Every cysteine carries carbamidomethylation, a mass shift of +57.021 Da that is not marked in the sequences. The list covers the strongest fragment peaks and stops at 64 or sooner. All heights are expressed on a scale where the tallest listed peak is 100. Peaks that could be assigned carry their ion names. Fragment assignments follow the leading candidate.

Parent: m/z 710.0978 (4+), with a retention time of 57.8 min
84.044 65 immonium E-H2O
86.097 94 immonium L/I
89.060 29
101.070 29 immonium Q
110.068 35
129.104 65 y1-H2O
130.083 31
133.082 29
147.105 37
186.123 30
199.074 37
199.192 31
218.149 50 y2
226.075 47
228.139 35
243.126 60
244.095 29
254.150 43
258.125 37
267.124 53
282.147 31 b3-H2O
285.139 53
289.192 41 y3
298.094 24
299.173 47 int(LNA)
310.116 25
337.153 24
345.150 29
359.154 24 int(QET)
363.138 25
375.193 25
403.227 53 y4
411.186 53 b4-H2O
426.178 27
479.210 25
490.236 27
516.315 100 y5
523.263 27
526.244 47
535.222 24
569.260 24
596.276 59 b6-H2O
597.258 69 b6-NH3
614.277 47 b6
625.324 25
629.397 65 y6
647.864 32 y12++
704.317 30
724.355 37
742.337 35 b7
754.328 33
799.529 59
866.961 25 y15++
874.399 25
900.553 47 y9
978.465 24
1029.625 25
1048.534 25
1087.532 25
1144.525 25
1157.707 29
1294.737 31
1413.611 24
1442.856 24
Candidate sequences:
1. EGLENAQESM(+15.99)QYFHQETGLLLNAAK	high, 90%
Theoretical neutral mass: 2836.3338 Da
Precursor error: +10.0 ppm
Share of listed intensity explained: 42%
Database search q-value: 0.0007
Neutral mass: 2836.362 Da
Order taken from the database: E1-A6, E8-M10, Q11-F13, H14-E16, T17-L19, A24-K25

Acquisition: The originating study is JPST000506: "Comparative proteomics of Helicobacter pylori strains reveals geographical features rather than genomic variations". Conditions of this sample: organism: Helicobacter pylori. The protein sample was treated with trypsin for digestion.